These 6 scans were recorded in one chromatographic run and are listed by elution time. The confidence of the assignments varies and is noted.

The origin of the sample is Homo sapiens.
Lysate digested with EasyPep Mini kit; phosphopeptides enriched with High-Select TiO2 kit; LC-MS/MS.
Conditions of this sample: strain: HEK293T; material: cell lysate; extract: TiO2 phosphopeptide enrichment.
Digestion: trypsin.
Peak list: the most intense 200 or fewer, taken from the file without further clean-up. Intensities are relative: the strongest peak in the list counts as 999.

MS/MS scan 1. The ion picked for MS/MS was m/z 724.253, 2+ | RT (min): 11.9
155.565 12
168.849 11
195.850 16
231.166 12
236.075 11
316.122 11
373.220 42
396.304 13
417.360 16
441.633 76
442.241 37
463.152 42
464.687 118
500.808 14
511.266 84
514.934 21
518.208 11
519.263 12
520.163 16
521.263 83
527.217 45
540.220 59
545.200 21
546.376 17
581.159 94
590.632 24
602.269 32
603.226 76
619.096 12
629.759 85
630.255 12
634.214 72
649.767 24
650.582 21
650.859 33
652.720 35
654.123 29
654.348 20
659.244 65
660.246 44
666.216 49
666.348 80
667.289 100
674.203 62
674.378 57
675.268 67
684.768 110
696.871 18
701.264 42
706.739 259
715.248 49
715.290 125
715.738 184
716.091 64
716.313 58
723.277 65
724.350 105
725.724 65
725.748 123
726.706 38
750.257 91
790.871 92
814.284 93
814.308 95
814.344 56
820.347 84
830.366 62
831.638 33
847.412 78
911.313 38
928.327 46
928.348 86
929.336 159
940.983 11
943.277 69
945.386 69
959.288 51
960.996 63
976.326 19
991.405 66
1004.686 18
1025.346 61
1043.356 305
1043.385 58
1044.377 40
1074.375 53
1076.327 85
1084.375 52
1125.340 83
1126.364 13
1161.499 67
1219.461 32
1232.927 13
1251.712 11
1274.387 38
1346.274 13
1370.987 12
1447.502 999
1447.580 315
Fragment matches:
- 373.220: y3
- 540.220: y4
- 814.284: y6
- 928.327: y7
- 1043.356: y8
- 520.163: b5
- 634.214: b6
- 442.241: y4-H3PO4
- 602.269: y5-H3PO4
- 716.313: y6-H3PO4
- 830.366: y7-H3PO4
- 911.313: y7-NH3
- 945.386: y8-H3PO4
- 1025.346: y8-H2O
- 603.226: y10-H3PO4++
- 1074.375: b10-H3PO4
- 675.268: prec-H3PO4++
- 715.248: prec-H2O++
- 715.738: prec-NH3++
Suggested sequence: GSEMDNNC[Carbamidomethyl]S[Phospho]PTR (prob. 0.98)
Monoisotopic mass: 1446.4905 Da | Protein: Methyl-CpG-binding domain protein 4 (MBD4, O95243)

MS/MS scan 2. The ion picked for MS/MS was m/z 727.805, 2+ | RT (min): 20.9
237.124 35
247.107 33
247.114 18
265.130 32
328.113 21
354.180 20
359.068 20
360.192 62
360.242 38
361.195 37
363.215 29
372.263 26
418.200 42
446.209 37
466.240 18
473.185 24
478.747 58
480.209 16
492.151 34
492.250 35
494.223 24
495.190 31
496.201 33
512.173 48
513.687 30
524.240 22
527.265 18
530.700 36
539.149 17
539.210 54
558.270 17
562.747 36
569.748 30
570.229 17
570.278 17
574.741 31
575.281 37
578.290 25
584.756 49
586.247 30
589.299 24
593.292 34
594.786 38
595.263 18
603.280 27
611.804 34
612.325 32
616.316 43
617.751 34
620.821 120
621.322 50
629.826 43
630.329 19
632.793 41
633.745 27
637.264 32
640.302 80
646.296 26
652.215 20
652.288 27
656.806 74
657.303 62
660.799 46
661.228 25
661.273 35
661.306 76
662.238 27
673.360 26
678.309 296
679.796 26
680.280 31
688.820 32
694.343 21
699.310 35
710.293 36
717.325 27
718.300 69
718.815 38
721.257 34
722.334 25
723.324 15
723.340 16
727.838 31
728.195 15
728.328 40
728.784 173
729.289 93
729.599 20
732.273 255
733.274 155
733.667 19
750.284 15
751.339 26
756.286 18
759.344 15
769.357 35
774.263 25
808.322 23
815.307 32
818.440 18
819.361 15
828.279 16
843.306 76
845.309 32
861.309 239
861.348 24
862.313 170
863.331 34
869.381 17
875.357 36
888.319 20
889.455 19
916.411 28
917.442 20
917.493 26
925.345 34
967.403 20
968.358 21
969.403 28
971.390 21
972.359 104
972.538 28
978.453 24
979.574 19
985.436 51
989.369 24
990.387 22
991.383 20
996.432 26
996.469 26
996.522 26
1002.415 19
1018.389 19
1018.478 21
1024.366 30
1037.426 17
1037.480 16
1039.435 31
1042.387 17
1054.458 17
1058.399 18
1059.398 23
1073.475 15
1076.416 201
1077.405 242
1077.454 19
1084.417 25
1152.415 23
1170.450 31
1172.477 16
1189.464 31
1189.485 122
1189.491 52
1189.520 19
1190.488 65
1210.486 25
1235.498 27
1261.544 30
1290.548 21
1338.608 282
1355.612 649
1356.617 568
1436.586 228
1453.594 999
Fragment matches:
- 418.200: y3
- 661.228: y4
- 732.273: y5
- 861.309: y6
- 989.369: y7
- 495.190: y7++
- 1076.416: y8
- 1189.491: y9
- 1290.548: y10
- 593.292: b5
- 722.334: b6
- 843.306: y6-H2O
- 972.359: y7-NH3
- 1058.399: y8-H2O
- 1172.477: y9-NH3
- 586.247: y9-H2O++
- 637.264: y10-NH3++
- 247.107: b2-H2O
- 360.192: b3-H2O
- 575.281: b5-H2O
- 1018.389: b8-H2O
- 237.124: a2
- 694.343: a6
- 678.309: prec-H3PO4++
- 718.300: prec-H2O++
- 1453.594: prec
- 723.340: b6 13C
- 733.274: y5 13C
- 862.313: y6 13C
- 1059.398: y8-H2O 13C
- 1190.488: y9 13C
Suggested sequence: YTISQEAY[Phospho]DQR selected as M+1 (prob. 0.90)
Monoisotopic mass: 1452.5922 Da

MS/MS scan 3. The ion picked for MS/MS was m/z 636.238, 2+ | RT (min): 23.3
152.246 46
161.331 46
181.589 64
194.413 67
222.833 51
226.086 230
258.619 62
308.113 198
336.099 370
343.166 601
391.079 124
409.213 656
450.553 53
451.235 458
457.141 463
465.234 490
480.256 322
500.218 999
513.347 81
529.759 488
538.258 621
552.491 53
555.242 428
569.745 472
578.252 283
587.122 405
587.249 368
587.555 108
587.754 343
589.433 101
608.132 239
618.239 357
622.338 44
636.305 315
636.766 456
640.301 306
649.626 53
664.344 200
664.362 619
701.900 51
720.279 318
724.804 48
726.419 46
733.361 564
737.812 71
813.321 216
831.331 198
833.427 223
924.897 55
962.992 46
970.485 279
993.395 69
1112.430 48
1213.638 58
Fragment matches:
- 409.213: y3
- 480.256: y4
- 664.344: y6
- 831.331: y7
- 608.132: b5
- 733.361: y7-H3PO4
- 813.321: y7-H2O
- 500.218: y9-H3PO4++
- 343.166: b4-H3PO4
- 587.249: prec-H3PO4++
- 587.754: prec-H3PO4++ 13C
Suggested sequence: SSS[Phospho]VS[Phospho]PSASFR (prob. 0.35); or S[Phospho]SSVS[Phospho]PSASFR (prob. 0.35); or SS[Phospho]SVS[Phospho]PSASFR (prob. 0.25)
The fragments leave the site open.
Protein: Transducin-like enhancer protein 4 (TLE4, Q04727)

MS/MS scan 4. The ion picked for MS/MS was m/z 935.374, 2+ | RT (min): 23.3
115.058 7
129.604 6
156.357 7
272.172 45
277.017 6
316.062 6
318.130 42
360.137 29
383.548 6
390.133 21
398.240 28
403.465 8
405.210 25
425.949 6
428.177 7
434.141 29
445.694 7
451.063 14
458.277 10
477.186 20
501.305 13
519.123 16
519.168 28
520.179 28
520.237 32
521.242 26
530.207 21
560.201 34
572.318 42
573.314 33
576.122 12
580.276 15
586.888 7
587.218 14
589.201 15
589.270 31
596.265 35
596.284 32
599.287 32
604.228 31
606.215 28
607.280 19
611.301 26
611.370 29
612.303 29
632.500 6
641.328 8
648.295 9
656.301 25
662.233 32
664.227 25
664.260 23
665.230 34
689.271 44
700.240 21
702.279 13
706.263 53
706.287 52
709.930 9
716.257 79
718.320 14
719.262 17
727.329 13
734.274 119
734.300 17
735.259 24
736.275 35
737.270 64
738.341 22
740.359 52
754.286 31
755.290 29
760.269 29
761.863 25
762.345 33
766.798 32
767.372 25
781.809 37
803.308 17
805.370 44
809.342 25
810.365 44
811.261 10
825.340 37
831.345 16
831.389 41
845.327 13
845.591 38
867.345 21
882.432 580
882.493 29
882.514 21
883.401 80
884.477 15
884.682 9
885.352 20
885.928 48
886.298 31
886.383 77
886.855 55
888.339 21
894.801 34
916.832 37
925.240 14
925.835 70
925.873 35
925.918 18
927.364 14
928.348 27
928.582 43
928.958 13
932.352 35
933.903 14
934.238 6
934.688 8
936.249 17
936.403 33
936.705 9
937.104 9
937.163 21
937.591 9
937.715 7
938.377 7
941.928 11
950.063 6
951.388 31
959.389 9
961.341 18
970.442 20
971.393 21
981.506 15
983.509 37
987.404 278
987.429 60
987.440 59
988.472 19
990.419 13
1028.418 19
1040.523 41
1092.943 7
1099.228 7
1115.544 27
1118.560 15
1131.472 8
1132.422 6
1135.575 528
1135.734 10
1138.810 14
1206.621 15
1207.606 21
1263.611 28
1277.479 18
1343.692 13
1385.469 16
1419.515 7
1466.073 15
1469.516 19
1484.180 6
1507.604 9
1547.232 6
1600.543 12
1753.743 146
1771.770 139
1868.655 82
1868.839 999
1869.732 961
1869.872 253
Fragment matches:
- 272.172: y2
- 572.318: y6
- 831.389: y9
- 1419.515: y14
- 1385.469: b13
- 727.329: y8-NH3
- 987.440: y11-H3PO4
- 845.327: y17-NH3++
- 520.237: b5-H2O
- 607.280: b6-H2O
- 1028.418: b10-H3PO4
- 886.383: prec-H3PO4++
- 1869.732: prec
Suggested sequence: YSISSSC[Carbamidomethyl]SS[Phospho]SGDSGGVPR (prob. 0.50); or YSISSSC[Carbamidomethyl]S[Phospho]SSGDSGGVPR (prob. 0.30)
The fragments leave the site open.

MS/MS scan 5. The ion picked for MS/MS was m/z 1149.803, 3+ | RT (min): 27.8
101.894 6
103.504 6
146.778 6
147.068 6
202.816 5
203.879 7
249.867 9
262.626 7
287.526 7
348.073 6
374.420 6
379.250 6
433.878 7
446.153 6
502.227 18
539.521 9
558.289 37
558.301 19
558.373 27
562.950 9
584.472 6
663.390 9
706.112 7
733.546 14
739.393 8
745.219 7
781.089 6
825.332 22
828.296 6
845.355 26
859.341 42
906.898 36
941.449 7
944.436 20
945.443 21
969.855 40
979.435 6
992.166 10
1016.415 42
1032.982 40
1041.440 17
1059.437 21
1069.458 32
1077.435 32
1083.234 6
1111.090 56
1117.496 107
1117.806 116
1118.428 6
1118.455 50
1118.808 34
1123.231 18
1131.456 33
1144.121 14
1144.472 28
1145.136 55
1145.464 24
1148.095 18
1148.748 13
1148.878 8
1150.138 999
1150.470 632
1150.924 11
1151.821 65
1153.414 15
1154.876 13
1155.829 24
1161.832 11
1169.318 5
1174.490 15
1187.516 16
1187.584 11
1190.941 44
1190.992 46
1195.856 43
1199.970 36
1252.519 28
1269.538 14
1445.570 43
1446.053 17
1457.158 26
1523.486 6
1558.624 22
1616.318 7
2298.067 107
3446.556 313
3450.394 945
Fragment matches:
- 558.289: y5
- 1269.538: y12
- 906.898: y17++
- 1252.519: y23++
- 502.227: b4
- 845.355: b7
- 944.436: b8
- 1059.437: b9
- 1187.516: b10
- 1445.570: b26++
- 1041.440: b9-H2O
- 1144.121: prec-NH3+++
- 945.443: b8 13C
Suggested sequence: REESPMDVDQPS[Phospho]PSAQDTQSIASDGT[Phospho]PQGEK (prob. 0.35); or REESPMDVDQPS[Phospho]PSAQDTQSIAS[Phospho]DGTPQGEK (prob. 0.30); or REESPMDVDQPS[Phospho]PSAQDTQS[Phospho]IASDGTPQGEK (prob. 0.10); or REESPMDVDQPSPS[Phospho]AQDTQSIASDGT[Phospho]PQGEK (prob. 0.05)
The fragments leave the site open.

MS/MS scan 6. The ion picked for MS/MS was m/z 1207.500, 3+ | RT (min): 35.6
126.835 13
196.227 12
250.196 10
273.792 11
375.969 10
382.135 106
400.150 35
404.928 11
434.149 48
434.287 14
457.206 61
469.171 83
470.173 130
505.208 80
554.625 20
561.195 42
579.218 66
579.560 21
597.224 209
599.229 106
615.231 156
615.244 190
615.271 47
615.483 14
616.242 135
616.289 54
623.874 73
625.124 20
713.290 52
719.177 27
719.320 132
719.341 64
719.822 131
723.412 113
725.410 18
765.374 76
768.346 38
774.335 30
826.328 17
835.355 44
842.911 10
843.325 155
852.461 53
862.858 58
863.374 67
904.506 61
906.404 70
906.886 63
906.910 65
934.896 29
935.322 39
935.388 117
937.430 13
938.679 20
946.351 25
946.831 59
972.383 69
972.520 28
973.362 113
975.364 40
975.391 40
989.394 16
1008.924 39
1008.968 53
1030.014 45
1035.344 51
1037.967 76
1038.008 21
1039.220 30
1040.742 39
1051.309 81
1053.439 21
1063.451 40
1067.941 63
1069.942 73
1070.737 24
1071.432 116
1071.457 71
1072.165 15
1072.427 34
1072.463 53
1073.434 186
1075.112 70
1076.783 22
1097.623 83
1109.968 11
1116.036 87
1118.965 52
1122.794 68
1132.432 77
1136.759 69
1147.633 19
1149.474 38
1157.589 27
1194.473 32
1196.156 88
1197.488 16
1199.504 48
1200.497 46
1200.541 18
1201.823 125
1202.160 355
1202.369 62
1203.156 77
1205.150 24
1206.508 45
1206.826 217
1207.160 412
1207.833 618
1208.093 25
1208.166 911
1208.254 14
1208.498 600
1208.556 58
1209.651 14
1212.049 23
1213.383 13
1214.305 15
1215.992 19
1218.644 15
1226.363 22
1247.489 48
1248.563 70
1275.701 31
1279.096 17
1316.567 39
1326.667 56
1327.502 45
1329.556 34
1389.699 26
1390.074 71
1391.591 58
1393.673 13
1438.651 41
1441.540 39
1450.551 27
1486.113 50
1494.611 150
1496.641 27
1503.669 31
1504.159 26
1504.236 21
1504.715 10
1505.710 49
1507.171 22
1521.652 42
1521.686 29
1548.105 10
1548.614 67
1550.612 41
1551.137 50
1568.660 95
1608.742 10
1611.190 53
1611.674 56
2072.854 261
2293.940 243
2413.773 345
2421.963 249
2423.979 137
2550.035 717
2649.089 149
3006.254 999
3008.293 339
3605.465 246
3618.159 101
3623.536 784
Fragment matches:
- 723.412: y7
- 852.461: y8
- 719.320: y13++
- 862.858: y16++
- 934.896: y18++
- 2072.854: y20
- 2421.963: y23
- 2550.035: y24
- 2649.089: y25
- 3006.254: y28
- 1611.190: y30++
- 400.150: b5
- 615.231: b7
- 843.325: b9
- 972.383: b10
- 1071.432: b11
- 1199.504: b12
- 1548.614: b15
- 1109.968: y21-NH3++
- 1316.567: y25-NH3++
- 1494.611: y28-H2O++
- 382.135: b5-H2O
- 469.171: b6-H2O
- 597.224: b7-H2O
- 1053.439: b11-H2O
- 1201.823: prec-NH3+++
- 457.206: internal-PMEV
- 719.822: y13++ 13C
- 1072.427: b11 13C
- 1200.497: b12 13C
- 1202.160: prec-NH3+++ 13C
Suggested sequence: [Gln->pyro-Glu]-QGSGSSQPMEVQEGYGFGSGDDPY[Phospho]SSAEPHVSGVK (prob. 0.90)
Monoisotopic mass: 3619.4723 Da | Protein: Transcription intermediary factor 1-beta (TRIM28, Q13263)